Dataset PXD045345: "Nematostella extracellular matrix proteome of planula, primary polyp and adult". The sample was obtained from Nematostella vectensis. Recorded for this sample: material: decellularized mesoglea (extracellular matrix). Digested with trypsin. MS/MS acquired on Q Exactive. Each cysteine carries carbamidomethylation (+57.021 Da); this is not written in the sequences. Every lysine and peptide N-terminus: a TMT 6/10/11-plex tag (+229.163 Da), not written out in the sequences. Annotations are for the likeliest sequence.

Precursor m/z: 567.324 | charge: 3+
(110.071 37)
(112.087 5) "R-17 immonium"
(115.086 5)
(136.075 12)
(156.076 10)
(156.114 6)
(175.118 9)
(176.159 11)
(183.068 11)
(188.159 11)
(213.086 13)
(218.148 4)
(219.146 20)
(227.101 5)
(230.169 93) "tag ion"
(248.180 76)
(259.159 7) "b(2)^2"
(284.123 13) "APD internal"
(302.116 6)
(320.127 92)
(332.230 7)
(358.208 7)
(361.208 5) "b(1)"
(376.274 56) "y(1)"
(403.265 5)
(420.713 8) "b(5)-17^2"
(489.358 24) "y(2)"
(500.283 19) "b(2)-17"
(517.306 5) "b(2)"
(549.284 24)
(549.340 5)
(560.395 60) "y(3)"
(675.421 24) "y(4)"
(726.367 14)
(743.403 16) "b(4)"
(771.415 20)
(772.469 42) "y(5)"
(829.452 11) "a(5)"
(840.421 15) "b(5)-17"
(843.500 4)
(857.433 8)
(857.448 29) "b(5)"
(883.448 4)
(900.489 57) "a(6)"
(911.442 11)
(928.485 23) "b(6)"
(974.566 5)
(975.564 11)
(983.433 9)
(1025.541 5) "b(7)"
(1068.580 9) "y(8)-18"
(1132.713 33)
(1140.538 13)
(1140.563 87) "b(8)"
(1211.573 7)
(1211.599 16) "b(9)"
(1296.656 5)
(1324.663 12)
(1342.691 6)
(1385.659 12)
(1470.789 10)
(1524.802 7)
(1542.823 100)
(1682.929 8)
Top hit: MRPENAPDALK
Confidence: 99%
Explained intensity: 48%
Cleavages seen: 9 of 10
Protein: Ubiquinone biosynthesis protein (NEMVEDRAFT_v1g193777, A7SUS2)
Residues: 196-206
Protein's organism: Nematostella vectensis
Neutral mass: 1698.950 Da
Peptide ends: one end was not made by the enzyme
Stretches of unproven order: P3-E4